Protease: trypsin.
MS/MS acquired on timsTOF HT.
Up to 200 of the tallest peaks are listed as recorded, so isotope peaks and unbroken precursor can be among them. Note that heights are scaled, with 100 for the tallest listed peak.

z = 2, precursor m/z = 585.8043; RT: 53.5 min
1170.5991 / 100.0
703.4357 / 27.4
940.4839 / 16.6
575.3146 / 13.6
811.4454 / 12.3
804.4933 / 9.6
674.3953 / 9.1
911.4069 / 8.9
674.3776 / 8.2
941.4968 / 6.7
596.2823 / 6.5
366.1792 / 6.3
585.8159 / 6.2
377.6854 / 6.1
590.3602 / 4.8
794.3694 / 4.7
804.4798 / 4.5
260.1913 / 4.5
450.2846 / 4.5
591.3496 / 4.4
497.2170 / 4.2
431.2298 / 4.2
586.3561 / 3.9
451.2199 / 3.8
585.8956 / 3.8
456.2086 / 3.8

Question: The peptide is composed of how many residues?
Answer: The peptide has 9 residues.

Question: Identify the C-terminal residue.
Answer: K, lysine.

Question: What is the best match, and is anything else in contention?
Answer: MVEHVWELK, very high

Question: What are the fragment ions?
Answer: 366.1792 [internal VEH]; 456.2086 [b7++]; 497.2170 [b4]; 575.3146 [y4]; 596.2823 [b5]; 674.3953 [y5]; 811.4454 [y6]; 911.4069 [b7]; 940.4839 [y7]; 1170.5991 [p]